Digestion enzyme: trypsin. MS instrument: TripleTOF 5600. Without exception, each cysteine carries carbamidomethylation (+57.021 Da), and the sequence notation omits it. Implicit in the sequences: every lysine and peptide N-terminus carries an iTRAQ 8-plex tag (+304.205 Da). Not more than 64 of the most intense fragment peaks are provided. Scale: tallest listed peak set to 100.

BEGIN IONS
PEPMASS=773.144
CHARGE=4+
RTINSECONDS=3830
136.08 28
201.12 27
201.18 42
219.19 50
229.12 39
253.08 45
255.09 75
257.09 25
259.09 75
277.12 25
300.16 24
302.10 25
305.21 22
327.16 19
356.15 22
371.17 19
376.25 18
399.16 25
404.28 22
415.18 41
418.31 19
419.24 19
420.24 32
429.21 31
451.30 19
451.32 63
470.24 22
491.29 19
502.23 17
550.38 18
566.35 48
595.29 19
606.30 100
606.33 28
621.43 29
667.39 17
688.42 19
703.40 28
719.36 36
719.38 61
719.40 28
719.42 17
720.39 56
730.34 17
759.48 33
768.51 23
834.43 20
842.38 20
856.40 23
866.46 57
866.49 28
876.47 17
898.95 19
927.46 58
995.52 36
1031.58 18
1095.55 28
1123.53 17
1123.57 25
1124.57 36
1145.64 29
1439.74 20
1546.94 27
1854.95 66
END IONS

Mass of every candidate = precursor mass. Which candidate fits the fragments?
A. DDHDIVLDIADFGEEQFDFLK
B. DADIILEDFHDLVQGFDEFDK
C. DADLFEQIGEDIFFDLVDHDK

C, i.e. DADLFEQIGEDIFFDLVDHDK.

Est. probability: 0.99
Marked peaks:
- int. GED, 302.10
- int. IGED, 415.18
- b1, 420.24
- y1, 451.32
- y2, 566.35
- b3, 606.30
- y3, 703.40
- b4, 719.38
- y11(2+), 834.43
- b5, 866.46
- y12(2+), 898.95
- y13(2+), 927.46
- b7, 1123.57
- y9, 1439.74